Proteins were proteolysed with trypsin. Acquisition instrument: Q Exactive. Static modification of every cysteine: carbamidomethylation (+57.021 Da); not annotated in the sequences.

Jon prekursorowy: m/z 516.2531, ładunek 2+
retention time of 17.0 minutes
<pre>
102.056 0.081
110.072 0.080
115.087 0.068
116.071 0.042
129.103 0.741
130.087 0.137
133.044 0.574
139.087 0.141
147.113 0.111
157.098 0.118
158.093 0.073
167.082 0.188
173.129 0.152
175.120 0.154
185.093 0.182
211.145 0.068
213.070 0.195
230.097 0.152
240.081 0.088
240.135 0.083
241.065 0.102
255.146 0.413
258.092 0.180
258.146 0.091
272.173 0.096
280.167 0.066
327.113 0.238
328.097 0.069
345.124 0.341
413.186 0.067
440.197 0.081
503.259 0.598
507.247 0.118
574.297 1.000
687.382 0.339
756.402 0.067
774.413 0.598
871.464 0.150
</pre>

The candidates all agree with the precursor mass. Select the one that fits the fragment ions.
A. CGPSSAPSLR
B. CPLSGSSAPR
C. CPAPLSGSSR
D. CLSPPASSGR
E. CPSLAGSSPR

The answer is E.

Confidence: 0.99
Peak identities: y_1 = 175.120, y_2 = 272.173, y_5 = 503.259, y_6 = 574.297, y_7 = 687.382, y_8 = 774.413, y_9 = 871.464, b_2 = 258.092, b_3 = 345.124, y_1-NH3 = 158.093, y_2-NH3 = 255.146, y_8-H2O = 756.402, b_2-H2O = 240.081, b_3-H2O = 327.113, b_4-H2O = 440.197, a_1 = 133.044, a_2 = 230.097, precursor-H2O^2 = 507.247, int. PS-CO = 157.098, int. PS-H2O = 167.082, int. PS = 185.093